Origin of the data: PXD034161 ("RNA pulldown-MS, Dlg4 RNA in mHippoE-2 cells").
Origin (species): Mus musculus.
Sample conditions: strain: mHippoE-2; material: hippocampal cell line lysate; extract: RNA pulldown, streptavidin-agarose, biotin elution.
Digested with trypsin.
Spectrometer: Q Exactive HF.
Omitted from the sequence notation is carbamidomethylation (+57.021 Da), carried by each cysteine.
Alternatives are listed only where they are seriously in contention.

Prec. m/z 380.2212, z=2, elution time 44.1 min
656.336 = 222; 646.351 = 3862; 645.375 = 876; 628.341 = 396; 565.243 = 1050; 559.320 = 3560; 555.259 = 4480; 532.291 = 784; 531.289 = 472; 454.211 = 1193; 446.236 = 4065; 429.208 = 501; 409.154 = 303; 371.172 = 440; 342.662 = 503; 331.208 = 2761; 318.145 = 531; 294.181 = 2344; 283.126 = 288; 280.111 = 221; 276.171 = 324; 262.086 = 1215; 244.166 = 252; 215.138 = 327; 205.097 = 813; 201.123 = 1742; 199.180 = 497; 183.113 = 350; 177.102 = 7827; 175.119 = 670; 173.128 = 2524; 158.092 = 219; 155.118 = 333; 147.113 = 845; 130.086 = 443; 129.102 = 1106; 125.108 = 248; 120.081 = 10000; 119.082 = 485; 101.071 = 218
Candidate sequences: {"LSLVGDR": 0.75, "LSTSPVR": 0.20}
The evidence is split between these peptides.
Observed mass: 758.428 Da
Ion assignments (first sequence): {"158.09": "y1-NH3", "173.13": "a2", "175.12": "y1", "183.11": "b2-H2O", "201.12": "b2", "429.21": "y4-NH3", "446.24": "y4", "559.32": "y5", "628.34": "y6-H2O", "646.35": "y6"}